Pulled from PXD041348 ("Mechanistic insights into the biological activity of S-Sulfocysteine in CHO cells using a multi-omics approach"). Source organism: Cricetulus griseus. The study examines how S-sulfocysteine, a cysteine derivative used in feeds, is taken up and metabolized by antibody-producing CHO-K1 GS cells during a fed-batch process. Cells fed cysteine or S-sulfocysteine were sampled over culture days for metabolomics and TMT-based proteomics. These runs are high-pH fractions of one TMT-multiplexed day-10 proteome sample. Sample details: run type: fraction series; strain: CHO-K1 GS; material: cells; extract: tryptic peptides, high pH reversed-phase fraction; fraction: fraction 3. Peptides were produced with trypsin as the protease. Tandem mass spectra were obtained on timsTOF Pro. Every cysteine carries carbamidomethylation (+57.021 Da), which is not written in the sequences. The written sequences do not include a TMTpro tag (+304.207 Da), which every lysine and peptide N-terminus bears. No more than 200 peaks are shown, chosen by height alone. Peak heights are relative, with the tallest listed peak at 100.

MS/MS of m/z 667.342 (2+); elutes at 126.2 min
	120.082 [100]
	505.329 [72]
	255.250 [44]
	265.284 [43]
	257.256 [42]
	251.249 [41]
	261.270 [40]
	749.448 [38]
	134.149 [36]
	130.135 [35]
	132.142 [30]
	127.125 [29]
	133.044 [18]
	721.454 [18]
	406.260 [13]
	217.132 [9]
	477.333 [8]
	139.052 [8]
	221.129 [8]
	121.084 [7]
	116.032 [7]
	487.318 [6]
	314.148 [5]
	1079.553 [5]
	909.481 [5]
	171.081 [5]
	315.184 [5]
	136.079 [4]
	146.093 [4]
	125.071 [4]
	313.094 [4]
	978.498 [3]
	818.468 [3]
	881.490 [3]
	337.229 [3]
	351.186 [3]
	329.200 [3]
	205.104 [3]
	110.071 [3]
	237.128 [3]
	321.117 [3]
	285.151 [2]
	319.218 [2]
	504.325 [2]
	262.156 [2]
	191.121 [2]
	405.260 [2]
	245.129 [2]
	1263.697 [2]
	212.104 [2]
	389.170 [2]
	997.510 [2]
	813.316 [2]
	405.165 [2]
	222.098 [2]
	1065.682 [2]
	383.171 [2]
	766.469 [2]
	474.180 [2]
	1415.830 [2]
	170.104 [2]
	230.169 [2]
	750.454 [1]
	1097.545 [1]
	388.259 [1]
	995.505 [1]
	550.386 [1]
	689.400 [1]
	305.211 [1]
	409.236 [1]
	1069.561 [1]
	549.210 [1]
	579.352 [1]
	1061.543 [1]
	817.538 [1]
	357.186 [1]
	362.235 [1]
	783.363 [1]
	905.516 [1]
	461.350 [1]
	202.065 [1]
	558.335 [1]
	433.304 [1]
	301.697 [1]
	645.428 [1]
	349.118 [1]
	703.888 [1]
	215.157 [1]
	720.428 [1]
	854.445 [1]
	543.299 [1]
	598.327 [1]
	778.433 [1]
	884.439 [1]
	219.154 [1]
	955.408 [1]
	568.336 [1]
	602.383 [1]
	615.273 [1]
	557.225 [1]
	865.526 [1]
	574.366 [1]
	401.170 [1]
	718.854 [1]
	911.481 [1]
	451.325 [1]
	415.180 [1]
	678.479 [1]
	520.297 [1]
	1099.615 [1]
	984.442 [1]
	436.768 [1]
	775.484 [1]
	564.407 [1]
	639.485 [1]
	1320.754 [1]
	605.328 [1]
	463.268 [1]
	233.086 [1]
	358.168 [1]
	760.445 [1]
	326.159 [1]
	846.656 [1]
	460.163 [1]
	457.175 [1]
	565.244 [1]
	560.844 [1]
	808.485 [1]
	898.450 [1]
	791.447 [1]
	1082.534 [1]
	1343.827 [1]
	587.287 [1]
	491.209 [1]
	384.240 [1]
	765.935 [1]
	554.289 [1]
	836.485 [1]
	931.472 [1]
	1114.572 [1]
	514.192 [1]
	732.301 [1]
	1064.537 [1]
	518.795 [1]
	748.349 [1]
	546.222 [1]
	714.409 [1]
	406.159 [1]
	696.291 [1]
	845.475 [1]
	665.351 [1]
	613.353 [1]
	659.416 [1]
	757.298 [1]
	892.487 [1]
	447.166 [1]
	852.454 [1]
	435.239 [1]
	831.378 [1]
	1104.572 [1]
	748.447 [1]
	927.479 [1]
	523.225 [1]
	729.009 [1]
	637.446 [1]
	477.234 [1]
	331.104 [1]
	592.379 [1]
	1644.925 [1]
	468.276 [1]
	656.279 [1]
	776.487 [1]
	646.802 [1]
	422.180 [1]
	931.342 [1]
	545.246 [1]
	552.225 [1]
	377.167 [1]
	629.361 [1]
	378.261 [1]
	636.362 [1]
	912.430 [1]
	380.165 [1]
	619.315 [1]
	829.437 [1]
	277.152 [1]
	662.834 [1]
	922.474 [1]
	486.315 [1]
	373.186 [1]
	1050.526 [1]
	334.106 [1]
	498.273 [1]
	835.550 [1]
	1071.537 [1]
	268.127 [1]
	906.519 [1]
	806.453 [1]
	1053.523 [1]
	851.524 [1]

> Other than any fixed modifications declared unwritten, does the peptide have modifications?
No, none to report.

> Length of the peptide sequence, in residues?
Number of residues: 9.

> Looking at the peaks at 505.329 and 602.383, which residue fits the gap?
Gap: 97.054 | Match: proline (P) | Residue mass: 97.053

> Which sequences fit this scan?
- TVPFCSTFA, 0.95

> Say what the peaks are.
120.082 imm. F; 121.084 imm. F isotope; 127.125 reporter ion; 130.135 reporter ion; 132.142 reporter ion; 133.044 imm. C(cam); 134.149 reporter ion; 217.132 int. PF-CO; 245.129 int. PF; 305.211 cleaved tag; 331.104 int. CST-H2O; 349.118 int. CST; 378.261 a1; 406.260 b1; 477.333 a2; 487.318 b2-H2O; 505.329 b2; 602.383 b3; 721.454 a4; 732.301 y6; 749.448 b4; 750.454 b4 isotope; 881.490 a5; 909.481 b5; 978.498 b6-H2O; 1069.561 a7; 1079.553 b7-H2O; 1097.545 b7